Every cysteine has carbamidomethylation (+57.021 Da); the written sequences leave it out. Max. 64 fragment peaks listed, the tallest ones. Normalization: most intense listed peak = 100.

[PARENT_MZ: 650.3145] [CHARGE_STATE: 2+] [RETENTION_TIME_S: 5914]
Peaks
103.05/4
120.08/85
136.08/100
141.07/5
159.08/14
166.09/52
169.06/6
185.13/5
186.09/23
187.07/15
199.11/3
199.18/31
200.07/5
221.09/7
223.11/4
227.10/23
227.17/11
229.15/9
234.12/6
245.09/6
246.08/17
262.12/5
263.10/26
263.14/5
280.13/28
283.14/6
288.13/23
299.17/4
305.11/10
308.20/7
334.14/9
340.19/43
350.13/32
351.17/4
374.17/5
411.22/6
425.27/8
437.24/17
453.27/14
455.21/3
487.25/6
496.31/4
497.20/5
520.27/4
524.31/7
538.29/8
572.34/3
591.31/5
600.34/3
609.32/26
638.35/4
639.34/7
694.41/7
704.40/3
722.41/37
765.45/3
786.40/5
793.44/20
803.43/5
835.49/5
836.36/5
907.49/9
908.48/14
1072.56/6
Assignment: DAYFPELIANF (prob. 99%)
Theoretical neutral mass: 1298.6183 Da; Backbone bonds with an ion: 6 of 10; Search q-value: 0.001; Taxon: Homo sapiens; Stretches of unproven order: D1-A2, P5-I8
Marked peaks:
120.08  immonium F
136.08  immonium Y
159.08  a2
166.09  y1
169.06  b2-H2O
185.13  IA internal
186.09  AN internal
187.07  b2
199.11  PE-CO internal
199.18  LI-CO internal
227.10  PE internal
227.17  LI internal
262.12  y2-H2O
263.10  y2-NH3
280.13  y2
299.17  IAN internal
334.14  y3-NH3
340.19  PEL internal
350.13  b3
351.17  y3
374.17  FPE internal
453.27  PELI internal
487.25  FPEL internal
497.20  b4
524.31  PELIA internal
638.35  PELIAN internal
786.40  y7-NH3
803.43  y7

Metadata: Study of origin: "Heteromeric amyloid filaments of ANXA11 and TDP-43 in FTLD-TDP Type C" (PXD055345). The analysed material came from Homo sapiens. Sample conditions: material: prefrontal cortex, sarkosyl-insoluble filament extract; clinical group: FTLD-TDP type C; extract: sarkosyl-insoluble, chymotrypsin digest; fraction: 4. The digestion used chymotrypsin. The measurements used Q Exactive Plus as the mass spectrometer and HCD for fragmentation.